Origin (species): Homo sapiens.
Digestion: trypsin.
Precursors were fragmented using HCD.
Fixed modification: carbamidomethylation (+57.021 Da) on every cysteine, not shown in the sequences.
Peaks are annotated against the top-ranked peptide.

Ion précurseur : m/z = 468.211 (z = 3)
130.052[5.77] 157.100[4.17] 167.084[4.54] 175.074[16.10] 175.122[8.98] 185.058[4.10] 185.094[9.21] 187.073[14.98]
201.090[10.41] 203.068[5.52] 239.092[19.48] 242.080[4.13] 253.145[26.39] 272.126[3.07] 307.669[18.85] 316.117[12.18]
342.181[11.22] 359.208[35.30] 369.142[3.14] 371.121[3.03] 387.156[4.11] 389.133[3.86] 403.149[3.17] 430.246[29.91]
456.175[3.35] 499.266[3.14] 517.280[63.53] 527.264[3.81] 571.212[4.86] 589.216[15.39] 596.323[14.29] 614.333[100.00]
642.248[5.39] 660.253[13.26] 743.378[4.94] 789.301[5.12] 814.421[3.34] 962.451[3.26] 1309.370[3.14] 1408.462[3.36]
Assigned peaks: 175.122 = y1 +R, 359.208 = y3 +PS, 430.246 = y4 +A, 517.280 = y5 +S, 614.333 = y6 +P, 307.669 = y6++, 743.378 = y7 +E, 814.421 = y8 +A, 203.068 = b2 +DS, 389.133 = b4 +GE, 589.216 = b6 +EA, 660.253 = b7 +A, 789.301 = b8 +E, 342.181 = y3-NH3, 499.266 = y5-H2O, 596.323 = y6-H2O, 185.058 = b2-H2O, 242.080 = b3-H2O, 371.121 = b4-H2O, 571.212 = b6-H2O, 642.248 = b7-H2O, 175.074 = a2, 157.100 = internal PS-CO, 167.084 = internal PS-H2O, 185.094 = internal PS, 187.073 = internal GE, 201.090 = internal EA, 272.126 = internal EAA, 316.117 = internal GEE, 387.156 = internal GEEA, 403.149 = internal SGEE
Likeliest peptide: DSGEEAAEPSAPSR (prob. 99%)
Monoisotopic mass: 1401.6008 Da
Backbone bonds with an ion: 9 of 13
Protein match: Nuclear factor NF-kappa-B p100 subunit (NFKB2, Q00653)
Stretches of unproven order: D1-S2, G3-E4, E5-A6, P12-S13